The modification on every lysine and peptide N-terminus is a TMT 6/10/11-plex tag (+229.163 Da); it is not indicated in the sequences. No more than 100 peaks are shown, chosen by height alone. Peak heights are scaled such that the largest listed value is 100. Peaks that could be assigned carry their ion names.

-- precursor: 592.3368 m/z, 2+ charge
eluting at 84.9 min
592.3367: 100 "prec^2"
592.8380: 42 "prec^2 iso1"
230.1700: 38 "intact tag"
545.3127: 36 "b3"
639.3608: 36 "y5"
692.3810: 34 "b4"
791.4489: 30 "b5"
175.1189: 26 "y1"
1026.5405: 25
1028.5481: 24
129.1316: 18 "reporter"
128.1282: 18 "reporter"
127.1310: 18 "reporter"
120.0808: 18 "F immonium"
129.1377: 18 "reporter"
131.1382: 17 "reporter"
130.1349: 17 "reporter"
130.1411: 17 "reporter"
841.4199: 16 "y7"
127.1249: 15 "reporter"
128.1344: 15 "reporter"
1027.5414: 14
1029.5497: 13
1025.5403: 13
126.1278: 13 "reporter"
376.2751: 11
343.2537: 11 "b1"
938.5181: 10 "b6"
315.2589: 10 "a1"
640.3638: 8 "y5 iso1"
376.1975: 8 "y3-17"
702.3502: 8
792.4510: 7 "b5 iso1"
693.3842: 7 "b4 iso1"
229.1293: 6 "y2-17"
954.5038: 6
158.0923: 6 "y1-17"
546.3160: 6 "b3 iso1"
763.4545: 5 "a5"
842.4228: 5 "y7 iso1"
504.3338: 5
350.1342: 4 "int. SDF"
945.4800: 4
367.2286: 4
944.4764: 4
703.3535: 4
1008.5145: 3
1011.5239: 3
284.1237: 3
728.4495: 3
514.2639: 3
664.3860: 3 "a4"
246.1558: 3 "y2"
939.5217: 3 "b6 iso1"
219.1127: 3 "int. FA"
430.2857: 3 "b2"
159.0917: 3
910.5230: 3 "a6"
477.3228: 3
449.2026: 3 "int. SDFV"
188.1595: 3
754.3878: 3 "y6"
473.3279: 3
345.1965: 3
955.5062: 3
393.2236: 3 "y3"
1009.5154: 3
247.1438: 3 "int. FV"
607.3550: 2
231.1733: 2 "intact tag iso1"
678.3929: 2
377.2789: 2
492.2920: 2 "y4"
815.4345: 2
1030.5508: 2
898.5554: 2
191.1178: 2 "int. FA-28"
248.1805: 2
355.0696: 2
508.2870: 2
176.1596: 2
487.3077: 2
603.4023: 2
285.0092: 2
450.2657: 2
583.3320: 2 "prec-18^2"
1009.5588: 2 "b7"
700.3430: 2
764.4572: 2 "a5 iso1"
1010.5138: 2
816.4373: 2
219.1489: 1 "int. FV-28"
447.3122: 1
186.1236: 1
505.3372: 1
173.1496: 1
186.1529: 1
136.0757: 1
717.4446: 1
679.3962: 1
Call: ISDFVFAR (0.99)
Mods: only the fixed ones; Calculated monoisotopic mass: 1182.6600 Da; Intensity explained: 76%; Backbone bonds with an ion: 7 of 7; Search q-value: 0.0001; From protein: ALG-2 interacting protein X (ALiX, Q9VB05)
Another precursor seems to contribute: DIEDLELNVQK (3+), giving 376.2751: y1, 504.3338: y2, 603.4023: y3, 702.3502: b4, 717.4446: y4, 815.4345: b5, 944.4764: b6

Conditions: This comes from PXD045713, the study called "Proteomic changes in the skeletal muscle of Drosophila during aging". The material is from Drosophila melanogaster. Sample details: run type: fraction series; strain: w1118; material: thorax (skeletal muscle), male; mixed conditions: age 1 week and 8 weeks; fraction: 6. Protein cleavage by trypsin. Instrument: Orbitrap Fusion, HCD.